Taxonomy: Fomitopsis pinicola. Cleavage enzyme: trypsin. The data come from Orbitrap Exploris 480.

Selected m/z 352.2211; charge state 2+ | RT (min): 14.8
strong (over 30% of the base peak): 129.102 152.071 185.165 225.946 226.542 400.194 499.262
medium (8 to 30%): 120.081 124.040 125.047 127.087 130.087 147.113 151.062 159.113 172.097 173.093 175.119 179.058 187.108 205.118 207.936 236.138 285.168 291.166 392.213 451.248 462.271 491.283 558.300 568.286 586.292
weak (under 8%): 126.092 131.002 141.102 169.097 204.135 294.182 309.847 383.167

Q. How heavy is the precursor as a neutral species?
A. Neutral mass = 2 × (m/z − 1.00728) = 702.428 Da.

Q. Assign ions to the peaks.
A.
y1+: 147.11
y2+: 204.14
y3+: 291.17
y4+: 392.21
y5+: 491.28
y1-H2O+: 129.10
y1-NH3+: 130.09
y2-NH3+: 187.11
a2+: 185.17

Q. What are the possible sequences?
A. LVVTSGK (secure)

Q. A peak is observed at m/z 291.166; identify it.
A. At m/z 291.166: y3+, corresponding to the last 3 residues (SGK), charge 1+.

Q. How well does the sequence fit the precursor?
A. The theoretical value, m/z 352.2211, yields a relative error of +0.1 ppm.

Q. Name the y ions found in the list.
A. y1, y2, y3, y4 and y5.

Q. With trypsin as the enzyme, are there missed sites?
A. Missed sites: 0.